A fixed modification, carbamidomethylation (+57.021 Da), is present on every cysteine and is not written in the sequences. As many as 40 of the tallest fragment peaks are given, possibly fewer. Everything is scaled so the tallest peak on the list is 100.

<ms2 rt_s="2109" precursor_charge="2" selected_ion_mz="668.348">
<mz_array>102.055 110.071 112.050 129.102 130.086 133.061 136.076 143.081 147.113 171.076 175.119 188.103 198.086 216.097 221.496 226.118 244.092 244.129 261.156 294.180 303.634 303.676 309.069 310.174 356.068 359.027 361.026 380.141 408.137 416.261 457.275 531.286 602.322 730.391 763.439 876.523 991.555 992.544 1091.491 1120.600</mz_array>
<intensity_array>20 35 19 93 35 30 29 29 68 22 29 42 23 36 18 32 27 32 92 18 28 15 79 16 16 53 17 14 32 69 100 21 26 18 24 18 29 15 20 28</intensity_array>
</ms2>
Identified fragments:
| m/z | ion |
|---|---|
| 147.113 | y1 +K |
| 310.174 | y2 +Y |
| 763.439 | y6 |
| 876.523 | y7 +L |
| 991.555 | y8 +D |
| 1120.600 | y9 +E |
| 216.097 | b2 +NT |
| 129.102 | y1-18 |
| 130.086 | y1-17 |
| 602.322 | y10-18^2+ |
| 198.086 | b2-18 |
| 188.103 | a2 |
| 102.055 | immonium E |
| 136.076 | immonium Y |
Match: NTEDLSRPLYK
Confidence: 99%
Chemical formula: C58H94N16O20
Calculated monoisotopic mass: 1334.6830 Da
Explained intensity: 36%
Bonds covered: 6 of 10
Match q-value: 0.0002
Protein's organism: Homo sapiens
Residues the ladder does not order: N1-T2, S6-L9

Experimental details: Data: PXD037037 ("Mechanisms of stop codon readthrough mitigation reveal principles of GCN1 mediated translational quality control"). The study's record names Caenorhabditis elegans and Homo sapiens. Digestion protease: trypsin. Which instrument and fragmentation? Q Exactive HF and HCD.